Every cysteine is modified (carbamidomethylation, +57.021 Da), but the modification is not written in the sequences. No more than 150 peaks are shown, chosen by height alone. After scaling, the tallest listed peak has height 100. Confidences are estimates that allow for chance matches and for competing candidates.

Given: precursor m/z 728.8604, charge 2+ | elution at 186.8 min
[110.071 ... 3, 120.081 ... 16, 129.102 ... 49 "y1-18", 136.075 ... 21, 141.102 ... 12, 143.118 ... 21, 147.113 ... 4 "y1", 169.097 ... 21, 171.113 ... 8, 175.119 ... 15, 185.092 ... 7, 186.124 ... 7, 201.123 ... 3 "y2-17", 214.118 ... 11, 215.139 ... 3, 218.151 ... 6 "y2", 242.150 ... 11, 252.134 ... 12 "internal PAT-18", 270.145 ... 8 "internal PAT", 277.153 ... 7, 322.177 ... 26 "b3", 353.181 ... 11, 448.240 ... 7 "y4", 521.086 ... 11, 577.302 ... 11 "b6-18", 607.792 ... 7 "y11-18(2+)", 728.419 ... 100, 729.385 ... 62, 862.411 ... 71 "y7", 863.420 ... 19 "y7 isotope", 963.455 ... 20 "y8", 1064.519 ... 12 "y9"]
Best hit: [Gln->pyro-Glu]-QLPATTPWMTEAK
Certainty: very high
Lower-ranked matches: nothing close
Mods: cyclisation to pyroglutamate on the N-terminus; Molecular formula: C66H101N15O20S; Intensity explained: 42%; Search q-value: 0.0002; Source protein: RNA polymerase sigma-54 factor (rpoN, P0A171); Taxon: Pseudomonas putida

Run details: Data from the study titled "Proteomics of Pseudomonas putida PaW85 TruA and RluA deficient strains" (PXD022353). In terms of species, the sample is from Pseudomonas putida KT2440. Recorded for this sample: strain: PaW85 (KT2440 isogenic); material: whole cells; genotype: wild type; medium: M9 glucose + casamino acids; time: mid-log phase. Protease for the digest: trypsin. Acquisition instrument: LTQ Orbitrap XL.